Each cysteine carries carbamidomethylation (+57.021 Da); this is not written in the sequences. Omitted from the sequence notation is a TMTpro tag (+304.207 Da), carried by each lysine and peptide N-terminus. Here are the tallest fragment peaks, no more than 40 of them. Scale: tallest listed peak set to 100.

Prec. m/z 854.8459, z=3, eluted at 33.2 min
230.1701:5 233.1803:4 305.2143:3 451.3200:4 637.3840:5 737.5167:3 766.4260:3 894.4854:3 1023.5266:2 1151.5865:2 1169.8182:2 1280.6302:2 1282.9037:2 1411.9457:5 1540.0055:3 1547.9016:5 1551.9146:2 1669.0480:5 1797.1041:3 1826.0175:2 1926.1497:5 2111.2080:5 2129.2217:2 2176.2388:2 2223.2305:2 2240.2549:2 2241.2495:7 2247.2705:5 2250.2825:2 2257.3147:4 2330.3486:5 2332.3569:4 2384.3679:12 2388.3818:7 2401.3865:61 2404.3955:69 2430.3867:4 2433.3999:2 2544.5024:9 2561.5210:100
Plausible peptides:
* KKLEQEQEGEK (prob. 90%)
Modifications: only the fixed ones
Monoisotopic mass: 2561.5171 Da
Precursor mass error: -0.5 ppm
Protein's organism: Rattus norvegicus
Neutral mass: 2561.516 Da
Order not fixed by the main ion series: G9-E10
Identified fragments: 305.2143 cleaved tag, 451.3200 y1, 637.3840 y3, 737.5167 b1, 766.4260 y4, 894.4854 y5, 1023.5266 y6, 1151.5865 y7, 1169.8182 b2, 1280.6302 y8, 1282.9037 b3, 1411.9457 b4, 1540.0055 b5, 1669.0480 b6, 1797.1041 b7, 1826.0175 y10, 1926.1497 b8

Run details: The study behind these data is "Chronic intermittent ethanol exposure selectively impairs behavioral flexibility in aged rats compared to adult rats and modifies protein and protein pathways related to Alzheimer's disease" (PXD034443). The sample material stems from Rattus norvegicus. Sample details: material: hippocampus; time: aged (70 weeks old at start); tmt mix: ethanol gavage and water gavage rats; fraction: 8. Protein cleavage by trypsin. MS/MS acquired on Q Exactive HF.